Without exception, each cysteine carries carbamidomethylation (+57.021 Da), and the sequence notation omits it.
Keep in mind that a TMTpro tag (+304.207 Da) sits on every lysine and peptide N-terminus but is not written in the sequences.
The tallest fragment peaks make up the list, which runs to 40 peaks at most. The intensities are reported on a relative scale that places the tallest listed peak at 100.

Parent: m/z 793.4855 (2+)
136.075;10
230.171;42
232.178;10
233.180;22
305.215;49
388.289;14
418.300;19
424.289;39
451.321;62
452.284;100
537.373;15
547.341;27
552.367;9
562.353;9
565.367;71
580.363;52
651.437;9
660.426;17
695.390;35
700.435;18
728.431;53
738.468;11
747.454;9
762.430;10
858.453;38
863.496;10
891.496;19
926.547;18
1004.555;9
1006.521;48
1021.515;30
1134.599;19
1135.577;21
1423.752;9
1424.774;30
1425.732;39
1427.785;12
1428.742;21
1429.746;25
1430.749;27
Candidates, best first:
* LEISTSSLK | 99%
Molecular formula: C58[13C]14H126N12[15N]4O22 | Precursor error: -1.2 ppm | Intensity explained: 21% | Bonds covered: 7 of 8 | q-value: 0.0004 | Source protein: Aftiphilin (AFTPH, Q6ULP2) | Location: 860-868 | Order not fixed by the main ion series: S7-L8
Ion assignments:
ion	m/z
y1	451.321
whole tag	305.215
b2	547.341
b1	418.300
y6	926.547
b3	660.426
y4	738.468
y3	651.437
b7-H2O	1004.555
b4	747.454

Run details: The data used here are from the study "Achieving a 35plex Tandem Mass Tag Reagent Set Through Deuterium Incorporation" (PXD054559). This one is from Homo sapiens. Proteolysis was carried out with trypsin. The technique used to fragment the peptides was HCD.